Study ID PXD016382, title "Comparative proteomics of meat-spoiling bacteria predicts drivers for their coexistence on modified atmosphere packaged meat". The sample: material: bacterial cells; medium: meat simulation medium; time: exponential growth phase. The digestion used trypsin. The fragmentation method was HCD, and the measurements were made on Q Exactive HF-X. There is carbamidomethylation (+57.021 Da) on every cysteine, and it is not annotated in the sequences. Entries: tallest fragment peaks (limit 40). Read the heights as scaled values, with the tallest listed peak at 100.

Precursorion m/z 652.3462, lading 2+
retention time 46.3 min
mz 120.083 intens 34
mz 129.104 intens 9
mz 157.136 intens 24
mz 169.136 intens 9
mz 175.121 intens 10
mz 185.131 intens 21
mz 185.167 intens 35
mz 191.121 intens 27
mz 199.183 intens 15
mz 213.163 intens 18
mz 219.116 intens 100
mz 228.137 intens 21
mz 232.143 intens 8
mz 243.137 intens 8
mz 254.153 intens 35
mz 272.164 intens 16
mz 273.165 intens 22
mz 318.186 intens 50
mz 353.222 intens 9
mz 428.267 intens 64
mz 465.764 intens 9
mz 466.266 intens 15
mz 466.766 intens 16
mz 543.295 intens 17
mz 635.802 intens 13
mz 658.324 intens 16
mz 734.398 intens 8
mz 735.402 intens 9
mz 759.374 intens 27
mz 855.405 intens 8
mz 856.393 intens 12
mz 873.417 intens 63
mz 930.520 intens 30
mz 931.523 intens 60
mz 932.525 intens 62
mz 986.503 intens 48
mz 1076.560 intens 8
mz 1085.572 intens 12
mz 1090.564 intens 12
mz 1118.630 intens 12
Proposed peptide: FAVLNTDDPVGR (99%)
Elemental formula: C57H90N16O19
Calculated mass: 1302.6568 Da
Precursor error: +16.1 ppm
Backbone bonds with an ion: 9 of 11
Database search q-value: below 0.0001
From protein: UDP-N-acetylmuramoyl-L-alanyl-D-glutamate--2,6-diaminopimelate ligase (murE, A0A7Z8CWH6)
Location: 237-248
Protein's organism: Carnobacterium divergens
Residues the ladder does not order: F1-A2, P9-V10
Peaks accounted for:
| m/z | ion |
|---|---|
| 120.08 | imm. F |
| 175.12 | y1 |
| 185.17 | int VL-CO |
| 191.12 | a2 |
| 213.16 | int VL |
| 219.12 | b2 |
| 228.14 | int LN |
| 232.14 | y2 |
| 254.15 | int PVG |
| 318.19 | b3 |
| 428.27 | y4 |
| 543.30 | y5 |
| 658.32 | y6 |
| 759.37 | y7 |
| 855.41 | y8-H2O |
| 856.39 | y8-NH3 |
| 873.42 | y8 |
| 986.50 | y9 |
| 1085.57 | y10 |